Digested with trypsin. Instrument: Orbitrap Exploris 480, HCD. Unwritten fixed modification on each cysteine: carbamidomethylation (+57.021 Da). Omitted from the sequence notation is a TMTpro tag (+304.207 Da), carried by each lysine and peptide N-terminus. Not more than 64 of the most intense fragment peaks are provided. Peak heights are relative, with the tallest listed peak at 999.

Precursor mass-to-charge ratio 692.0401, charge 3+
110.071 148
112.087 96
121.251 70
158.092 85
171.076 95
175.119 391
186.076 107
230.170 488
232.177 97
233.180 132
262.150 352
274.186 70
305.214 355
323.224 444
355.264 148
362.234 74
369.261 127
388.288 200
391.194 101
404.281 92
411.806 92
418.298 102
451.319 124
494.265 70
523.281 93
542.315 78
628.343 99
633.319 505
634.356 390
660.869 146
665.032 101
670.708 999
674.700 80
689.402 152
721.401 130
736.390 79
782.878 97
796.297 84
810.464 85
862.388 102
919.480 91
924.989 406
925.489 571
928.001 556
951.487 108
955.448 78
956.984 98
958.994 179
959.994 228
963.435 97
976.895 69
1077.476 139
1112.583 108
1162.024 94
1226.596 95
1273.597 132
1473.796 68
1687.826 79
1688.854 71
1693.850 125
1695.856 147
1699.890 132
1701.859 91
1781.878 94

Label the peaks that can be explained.
mz,ion
175.119,y1
262.150,y2
391.194,y3
633.319,y5
862.388,y7
963.435,y8
1077.476,y9
369.261,b1^2+
721.401,b7^2+
158.092,y1-NH3
1273.597,y11-CH4SO
670.708,parent-CH4SO^3+
112.087,imm. R-NH3
305.214,whole tag

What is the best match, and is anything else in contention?
KLM[Oxidation]NTNDLEESR
Conf.: high